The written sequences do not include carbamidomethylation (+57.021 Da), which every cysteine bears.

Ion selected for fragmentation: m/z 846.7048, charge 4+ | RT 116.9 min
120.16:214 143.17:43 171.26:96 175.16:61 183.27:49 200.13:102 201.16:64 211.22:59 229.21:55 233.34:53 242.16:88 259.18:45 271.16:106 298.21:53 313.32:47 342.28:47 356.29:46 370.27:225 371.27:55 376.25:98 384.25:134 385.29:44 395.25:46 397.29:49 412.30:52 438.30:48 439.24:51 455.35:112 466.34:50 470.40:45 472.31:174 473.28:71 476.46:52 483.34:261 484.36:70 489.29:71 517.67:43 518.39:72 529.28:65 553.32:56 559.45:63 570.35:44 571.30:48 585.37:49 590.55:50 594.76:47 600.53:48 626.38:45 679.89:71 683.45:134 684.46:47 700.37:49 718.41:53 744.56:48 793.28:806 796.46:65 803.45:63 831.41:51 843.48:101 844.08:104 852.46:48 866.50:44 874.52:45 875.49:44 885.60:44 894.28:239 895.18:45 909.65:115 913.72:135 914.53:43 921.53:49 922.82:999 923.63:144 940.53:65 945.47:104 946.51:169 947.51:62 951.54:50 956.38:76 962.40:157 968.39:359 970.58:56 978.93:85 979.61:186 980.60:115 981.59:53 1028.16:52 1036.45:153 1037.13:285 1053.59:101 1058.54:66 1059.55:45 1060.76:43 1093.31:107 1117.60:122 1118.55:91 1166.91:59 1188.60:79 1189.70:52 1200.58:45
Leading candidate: VAAQIPNGSTLFIDIGTTPEAVAHALLGHSNLR (0.99)
PTMs: none
Molecular formula: C150H243N43O46
Calculated monoisotopic mass: 3382.7997 Da
Explained intensity: 54%
Bonds covered: 20 of 32
Precursor neutral mass: 3382.790 Da
Fragment assignments: y1 = 175.16; y4 = 489.29; y5 = 626.38; y6 = 683.45; y7 = 796.46; y8 = 909.65; y9 = 980.60; y10 = 1117.60; y15²⁺ = 793.28; y16²⁺ = 843.48; y17²⁺ = 894.28; y18²⁺ = 922.82; y19²⁺ = 978.93; y20²⁺ = 1036.45; y21²⁺ = 1093.31; b2 = 171.26; b3 = 242.16; b4 = 370.27; b5 = 483.34; b8²⁺ = 376.25; y2-NH3 = 271.16; y3-H2O = 384.25; y4-NH3 = 472.31; y18-H2O²⁺ = 913.72; b5-NH3 = 466.34; b10-H2O = 921.53; a2 = 143.17; a5 or y8²⁺ = 455.35; immonium F = 120.16; b4 isotope = 371.27; y4-NH3 isotope = 473.28; b5 isotope = 484.36; y6 isotope = 684.46; y9 isotope = 981.59; y10 isotope = 1118.55

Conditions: Peptides were generated by digestion with trypsin. Recorded on Orbitrap Fusion Lumos. MS2 resolution: low (0.5 m/z tolerance).